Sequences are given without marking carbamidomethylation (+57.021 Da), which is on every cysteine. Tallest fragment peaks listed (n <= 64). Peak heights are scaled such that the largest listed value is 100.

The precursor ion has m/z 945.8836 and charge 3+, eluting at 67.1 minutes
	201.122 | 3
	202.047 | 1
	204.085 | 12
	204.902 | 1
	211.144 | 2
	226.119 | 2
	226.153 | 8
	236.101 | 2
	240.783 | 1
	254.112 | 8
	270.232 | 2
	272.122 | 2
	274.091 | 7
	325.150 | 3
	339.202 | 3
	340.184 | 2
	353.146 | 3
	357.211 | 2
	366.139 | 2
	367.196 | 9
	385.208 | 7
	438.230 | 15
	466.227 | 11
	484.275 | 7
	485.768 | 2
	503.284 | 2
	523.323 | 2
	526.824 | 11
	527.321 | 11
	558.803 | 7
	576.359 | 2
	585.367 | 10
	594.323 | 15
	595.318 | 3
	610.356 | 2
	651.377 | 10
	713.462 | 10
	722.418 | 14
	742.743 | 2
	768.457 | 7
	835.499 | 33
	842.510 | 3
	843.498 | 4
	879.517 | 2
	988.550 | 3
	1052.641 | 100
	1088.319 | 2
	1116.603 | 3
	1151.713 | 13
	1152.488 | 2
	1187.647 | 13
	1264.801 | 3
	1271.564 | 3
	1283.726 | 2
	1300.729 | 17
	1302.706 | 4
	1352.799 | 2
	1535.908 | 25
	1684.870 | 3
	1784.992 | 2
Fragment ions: {"585.367": "y5+", "713.462": "y6+", "842.510": "y7+", "1052.641": "y9+", "526.824": "y9++", "1151.713": "y10+", "576.359": "y10++", "1264.801": "y11+", "1535.908": "y14+", "768.457": "y14++", "353.146": "b4+", "466.227": "b5+", "438.230": "b9++", "988.550": "b10+", "1116.603": "b11+", "558.803": "b11++", "1187.647": "b12+", "594.323": "b12++", "1300.729": "b13+", "485.768": "b10-H2O++", "325.150": "a4+", "201.122": "internal-SL", "211.144": "internal-PL", "226.153": "internal-PK", "254.112": "internal-PSS-H2O", "272.122": "internal-PSS", "340.184": "internal-PLE", "385.208": "internal-LPSS", "484.275": "internal-PSSLV", "523.323": "internal-PKPSL", "610.356": "internal-PSLQAL", "651.377": "internal-PKPSLQ", "527.321": "y9++ isotope"}
Likeliest peptide: [Gln->pyro-Glu]-QSGPLPKPSLQALPSSLVPLEKPVTLR
Confidence: 99%
Next best: -
Elemental formula: C130H219N33O37
Precursor error: +0.7 ppm
Matched intensity: 73%
Bonds covered: 13 of 26
Taxon: Homo sapiens
Observed mass: 2834.629 Da

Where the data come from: Material from Homo sapiens was analysed. The sample: material: urine; method: MStern blot, Q Exactive, 75 min gradient, DDA. Frag. method: HCD.